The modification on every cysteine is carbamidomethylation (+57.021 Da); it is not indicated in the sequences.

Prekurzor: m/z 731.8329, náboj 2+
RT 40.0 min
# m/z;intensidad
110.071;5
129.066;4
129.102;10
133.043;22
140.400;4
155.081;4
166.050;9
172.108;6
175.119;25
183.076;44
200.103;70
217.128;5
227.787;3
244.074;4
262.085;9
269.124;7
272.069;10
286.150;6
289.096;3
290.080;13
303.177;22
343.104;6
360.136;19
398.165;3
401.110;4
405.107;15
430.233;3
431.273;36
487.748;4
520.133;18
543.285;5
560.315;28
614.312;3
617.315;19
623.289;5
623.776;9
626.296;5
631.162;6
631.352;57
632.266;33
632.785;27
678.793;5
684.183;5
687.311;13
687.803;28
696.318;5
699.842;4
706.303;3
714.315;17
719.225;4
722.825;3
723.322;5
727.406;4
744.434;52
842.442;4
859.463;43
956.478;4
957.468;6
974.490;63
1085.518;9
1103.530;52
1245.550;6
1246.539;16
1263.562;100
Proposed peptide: AQCEDDLAEKQR
How sure: very high
Not ruled out: nothing close
Calculated mass: 1461.6518 Da; Precursor mass error: -0.4 ppm; Bond coverage: 11 of 11; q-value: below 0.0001; Source protein: Aspartyl/asparaginyl beta-hydroxylase (Asph, Q8BSY0); Protein's organism: Mus musculus
Peak identities: 133.043 [imm(C(cam))]; 172.108 [a2]; 175.119 [y1]; 183.076 [b2-17]; 200.103 [b2]; 262.085 [int CE-28]; 272.069 [int CE-18]; 286.150 [y2-17]; 289.096 [int QC]; 290.080 [int CE]; 303.177 [y2]; 343.104 [b3-17]; 360.136 [b3]; 405.107 [int CED]; 430.233 [y7^2]; 431.273 [y3]; 487.748 [y8^2]; 520.133 [int CEDD]; 543.285 [y4-17]; 560.315 [y4]; 623.776 [y10-17^2]; 631.352 [y5]; 687.311 [y11-18^2]; 687.803 [y11-17^2]; 696.318 [y11^2]; 719.225 [b6]; 722.825 [prec-18^2]; 723.322 [prec-17^2]; 727.406 [y6-17]; 744.434 [y6]; 842.442 [y7-17]; 859.463 [y7]; 956.478 [y8-18]; 957.468 [y8-17]; 974.490 [y8]; 1085.518 [y9-18]; 1103.530 [y9]; 1245.550 [y10-18]; 1246.539 [y10-17]; 1263.562 [y10]

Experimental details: The origin of the sample is Mus musculus. Enzyme: trypsin. Fragmentation was carried out by HCD, with Orbitrap Exploris 480 as the instrument.